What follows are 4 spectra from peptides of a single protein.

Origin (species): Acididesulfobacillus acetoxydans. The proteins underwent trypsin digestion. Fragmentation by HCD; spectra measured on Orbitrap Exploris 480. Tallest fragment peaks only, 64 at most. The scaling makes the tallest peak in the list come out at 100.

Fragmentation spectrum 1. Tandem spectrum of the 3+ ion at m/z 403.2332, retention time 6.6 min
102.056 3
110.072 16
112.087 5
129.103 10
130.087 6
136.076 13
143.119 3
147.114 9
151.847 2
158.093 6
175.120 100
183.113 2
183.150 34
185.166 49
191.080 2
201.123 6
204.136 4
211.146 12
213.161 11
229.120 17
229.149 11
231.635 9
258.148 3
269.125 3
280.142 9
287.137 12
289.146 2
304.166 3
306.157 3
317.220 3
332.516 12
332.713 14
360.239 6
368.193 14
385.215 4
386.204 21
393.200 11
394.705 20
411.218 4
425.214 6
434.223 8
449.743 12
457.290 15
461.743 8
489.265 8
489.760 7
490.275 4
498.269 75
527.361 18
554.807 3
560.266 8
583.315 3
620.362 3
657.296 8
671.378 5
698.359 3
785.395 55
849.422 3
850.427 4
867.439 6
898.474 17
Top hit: VLPISERHEK, 99%
Fragment matches: [(102.06, "imm. E"), (110.07, "imm. H"), (112.09, "imm. R-NH3"), (129.10, "y1-H2O"), (130.09, "y1-NH3"), (147.11, "y1"), (185.17, "a2"), (213.16, "b2"), (258.15, "y2-H2O"), (332.52, "y8(3+)"), (393.20, "y6(2+)"), (449.74, "y7(2+)"), (489.27, "y8-H2O(2+)"), (489.76, "y8-NH3(2+)"), (498.27, "y8(2+)"), (554.81, "y9(2+)"), (698.36, "y5"), (785.40, "y6"), (898.47, "y7")]
Another precursor seems to contribute: AAHPLIGK, 2+, precursor 403.75. Ions: y2 204.14, b3 280.14, y3 317.22, b5 490.28, y5 527.36

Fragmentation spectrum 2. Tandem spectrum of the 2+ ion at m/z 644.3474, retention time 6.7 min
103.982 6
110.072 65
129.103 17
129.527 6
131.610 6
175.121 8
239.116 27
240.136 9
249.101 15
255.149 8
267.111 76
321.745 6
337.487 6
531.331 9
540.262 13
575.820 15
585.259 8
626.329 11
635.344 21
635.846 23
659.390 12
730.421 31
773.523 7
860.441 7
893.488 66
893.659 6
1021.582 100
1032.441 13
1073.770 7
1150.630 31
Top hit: HEKYAQSVVAR, 99%
Fragment matches: [(110.07, "imm. H"), (175.12, "y1"), (239.12, "a2"), (249.10, "b2-H2O"), (267.11, "b2"), (531.33, "y5"), (540.26, "b4-H2O"), (575.82, "y10(2+)"), (635.34, "precursor-H2O(2+)"), (635.85, "precursor-NH3(2+)"), (659.39, "y6"), (730.42, "y7"), (893.49, "y8"), (1021.58, "y9"), (1150.63, "y10")]

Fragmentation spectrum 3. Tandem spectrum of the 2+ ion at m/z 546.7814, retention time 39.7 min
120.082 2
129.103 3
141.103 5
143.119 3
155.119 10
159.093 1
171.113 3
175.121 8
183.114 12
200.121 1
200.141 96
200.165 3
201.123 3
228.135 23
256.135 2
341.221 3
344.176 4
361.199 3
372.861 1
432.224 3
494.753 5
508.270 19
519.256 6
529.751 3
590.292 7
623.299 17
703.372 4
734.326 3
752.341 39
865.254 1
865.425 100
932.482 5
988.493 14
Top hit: NILEDFWR, 99%
Fragment matches: [(120.08, "imm. F"), (159.09, "imm. W"), (175.12, "y1"), (200.14, "a2"), (228.14, "b2"), (341.22, "b3"), (344.18, "y2-NH3"), (361.20, "y2"), (508.27, "y3"), (623.30, "y4"), (734.33, "y5-H2O"), (752.34, "y5"), (865.43, "y6")]
Another precursor seems to contribute: AVIPTIITQIASGAER, 3+, precursor 547.32. Ions: b2 171.11, y4 432.22, y5 519.26, y6 590.29, y9 932.48

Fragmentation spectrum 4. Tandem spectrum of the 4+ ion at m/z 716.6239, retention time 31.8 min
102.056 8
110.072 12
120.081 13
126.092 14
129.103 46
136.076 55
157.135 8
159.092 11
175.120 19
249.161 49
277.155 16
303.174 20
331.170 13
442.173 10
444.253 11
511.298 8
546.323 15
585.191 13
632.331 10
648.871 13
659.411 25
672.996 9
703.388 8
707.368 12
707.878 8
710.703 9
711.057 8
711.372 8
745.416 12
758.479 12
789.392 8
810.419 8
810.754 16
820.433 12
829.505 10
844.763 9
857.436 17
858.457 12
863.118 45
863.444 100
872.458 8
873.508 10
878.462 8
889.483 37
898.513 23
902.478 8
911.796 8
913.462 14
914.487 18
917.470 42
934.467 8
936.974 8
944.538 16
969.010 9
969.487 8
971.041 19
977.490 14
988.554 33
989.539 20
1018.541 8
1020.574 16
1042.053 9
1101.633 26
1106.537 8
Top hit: IYGTAFEKQADLDDYLFKLEEAKR, 99%
Fragment matches: [(102.06, "imm. E"), (120.08, "imm. F"), (136.08, "imm. Y"), (175.12, "y1"), (249.16, "a2"), (277.16, "b2"), (632.33, "y5"), (648.87, "y10(2+)"), (745.42, "y6"), (810.42, "y20(3+)"), (810.75, "y20(3+) iso1"), (820.43, "y13(2+)"), (863.12, "y22(3+)"), (873.51, "y7"), (913.46, "y15(2+)"), (917.47, "y23(3+)"), (977.49, "y16(2+)"), (1020.57, "y8")]

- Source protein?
  Threonine--tRNA ligase (thrS, A0A8S0Y1T8).

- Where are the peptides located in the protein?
  IYGTAFEKQADLDDYLFKLEEAKR (217-240), NILEDFWR (274-281), VLPISERHEK (542-551), HEKYAQSVVAR (549-559).

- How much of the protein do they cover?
  They account for 50 of the protein's 644 residues (8%).